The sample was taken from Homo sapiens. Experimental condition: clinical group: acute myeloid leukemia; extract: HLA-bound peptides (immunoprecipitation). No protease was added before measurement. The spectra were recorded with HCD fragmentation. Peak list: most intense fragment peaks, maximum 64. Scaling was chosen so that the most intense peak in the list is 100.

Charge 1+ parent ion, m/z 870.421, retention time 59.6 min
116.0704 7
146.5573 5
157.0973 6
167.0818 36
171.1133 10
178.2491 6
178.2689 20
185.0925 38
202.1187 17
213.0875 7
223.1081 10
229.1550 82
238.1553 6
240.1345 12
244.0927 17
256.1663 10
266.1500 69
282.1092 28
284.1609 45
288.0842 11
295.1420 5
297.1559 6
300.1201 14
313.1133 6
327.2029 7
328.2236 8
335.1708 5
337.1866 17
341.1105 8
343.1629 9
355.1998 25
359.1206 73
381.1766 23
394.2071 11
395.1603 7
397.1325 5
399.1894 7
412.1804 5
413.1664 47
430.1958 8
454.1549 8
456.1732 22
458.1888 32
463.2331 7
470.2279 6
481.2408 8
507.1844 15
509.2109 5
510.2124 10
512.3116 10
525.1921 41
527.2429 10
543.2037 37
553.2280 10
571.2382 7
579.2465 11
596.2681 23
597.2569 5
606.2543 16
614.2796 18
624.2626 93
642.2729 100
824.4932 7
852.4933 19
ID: AGDDPSVPL (99%)
Modifications: none
Theoretical neutral mass: 869.4131 Da
Backbone bonds with an ion: 5 of 8
Source protein: Protein phosphatase 1 regulatory subunit 3D (PPP1R3D, O95685)
Organism: Homo sapiens
Measured neutral mass: 869.414 Da
Order not fixed by the main ion series: A1-D3, P8-L9
Labelled peaks:
642.27,b7+
624.26,b7-H2O+
229.16,y2+
359.12,b4+
266.15,internal-PSV-H2O
284.16,internal-PSV
525.19,b6-H2O+
543.20,b6+
282.11,internal-DPS-H2O
456.17,b5+
614.28,a7+
244.09,b3+
300.12,internal-DPS
288.08,internal-GDD
512.31,y5+
328.22,y3+
341.11,b4-H2O+
399.19,internal-DPSV